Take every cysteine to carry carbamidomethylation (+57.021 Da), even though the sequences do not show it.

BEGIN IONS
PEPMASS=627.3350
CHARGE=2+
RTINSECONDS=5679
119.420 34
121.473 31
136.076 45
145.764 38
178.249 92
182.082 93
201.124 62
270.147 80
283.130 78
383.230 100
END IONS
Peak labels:
mz,ion
182.082,y1 +Y
283.130,y2 +T
201.124,b2 +IS
270.147,b3-H2O
383.230,b4-H2O
136.076,imm(Y)
Peptide matches: {"ISSIIESQLTY": 0.80}
Observed mass: 1252.655 Da

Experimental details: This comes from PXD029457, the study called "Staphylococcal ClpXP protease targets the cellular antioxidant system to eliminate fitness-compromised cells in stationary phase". Biological source: Staphylococcus aureus. Protease: trypsin. Tandem mass spectra were obtained on Orbitrap Fusion Lumos.